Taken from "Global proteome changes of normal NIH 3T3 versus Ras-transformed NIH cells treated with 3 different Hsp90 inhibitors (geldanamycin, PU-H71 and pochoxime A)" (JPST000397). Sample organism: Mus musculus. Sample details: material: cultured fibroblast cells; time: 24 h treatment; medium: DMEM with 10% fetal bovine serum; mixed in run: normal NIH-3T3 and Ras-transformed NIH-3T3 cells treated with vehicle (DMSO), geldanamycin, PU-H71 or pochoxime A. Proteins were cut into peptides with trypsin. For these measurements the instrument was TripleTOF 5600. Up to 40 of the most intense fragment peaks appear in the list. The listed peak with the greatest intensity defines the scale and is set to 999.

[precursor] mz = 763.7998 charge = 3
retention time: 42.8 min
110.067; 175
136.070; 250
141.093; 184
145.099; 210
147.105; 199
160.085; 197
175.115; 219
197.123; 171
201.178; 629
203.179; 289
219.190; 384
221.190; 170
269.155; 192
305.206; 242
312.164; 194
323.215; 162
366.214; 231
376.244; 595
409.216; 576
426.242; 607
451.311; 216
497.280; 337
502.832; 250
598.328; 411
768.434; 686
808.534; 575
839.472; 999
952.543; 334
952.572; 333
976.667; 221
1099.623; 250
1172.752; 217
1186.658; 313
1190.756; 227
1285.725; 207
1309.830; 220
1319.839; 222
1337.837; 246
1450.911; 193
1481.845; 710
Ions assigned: y1 +R 175.115 | y4 +PPG 426.242 | y5 +A 497.280 | y6 +T 598.328 | y8 +GI 768.434 | y9 +A 839.472 | y10 +I 952.543 | y11 +F 1099.623 | y12 +S 1186.658 | y13 +V 1285.725 | y15 +PV 1481.845 | b1 +(itraq8)-A 376.244 | b2 +K(itraq8) 808.534 | b4++ +PV 502.832 | b6 +VS 1190.756 | b7 +F 1337.837 | b8 +I 1450.911 | y3-NH3 312.164 | y4-NH3 409.216 | b6-H2O 1172.752 | b7-H2O 1319.839 | a7 1309.830
Plausible peptides:
1. (itraq8)-AK(itraq8)PVVSFIAGITAPPGR | secure, 99%
PTMs: an iTRAQ 8-plex tag on the N-terminus and an iTRAQ 8-plex tag on K2
Theoretical neutral mass: 2288.3830 Da
From protein: Succinate--CoA ligase [ADP/GDP-forming] subunit alpha, mitochondrial (Suclg1, Q9WUM5)
Protein positions: 279-295
Organism: Mus musculus